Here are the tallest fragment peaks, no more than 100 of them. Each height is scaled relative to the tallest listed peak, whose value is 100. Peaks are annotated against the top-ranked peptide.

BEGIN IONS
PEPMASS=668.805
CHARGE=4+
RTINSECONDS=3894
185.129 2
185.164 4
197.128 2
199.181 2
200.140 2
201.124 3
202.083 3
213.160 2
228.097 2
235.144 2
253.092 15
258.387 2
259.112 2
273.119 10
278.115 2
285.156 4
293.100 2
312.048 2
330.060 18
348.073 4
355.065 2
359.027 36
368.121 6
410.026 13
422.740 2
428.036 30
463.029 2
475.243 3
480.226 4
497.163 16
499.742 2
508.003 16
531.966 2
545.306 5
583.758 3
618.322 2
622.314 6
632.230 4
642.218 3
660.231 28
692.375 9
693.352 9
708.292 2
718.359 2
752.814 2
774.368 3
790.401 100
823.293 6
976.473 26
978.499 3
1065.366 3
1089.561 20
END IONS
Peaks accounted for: internal VL-28 185.164 | internal SN 202.083 | internal VL 213.160 | b2 253.092 | internal SNA 273.119 | internal YN 278.115 | internal NAV 285.156 | b3 368.121 | y3 475.243 | y7-17^2+ 480.226 | b4 497.163 | y4 622.314 | a5 632.230 | b5-18 642.218 | b5 660.231 | y5 693.352 | y6 790.401 | b6 823.293 | y7 976.473 | y8 1089.561
Proposed sequence: DHDEYYNQFSNAVLWPAFHYR
Certainty: near certain
Elemental formula: C125H162N32O35; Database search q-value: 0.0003; Neutral mass: 2671.191 Da

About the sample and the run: Peptides were generated by digestion with trypsin.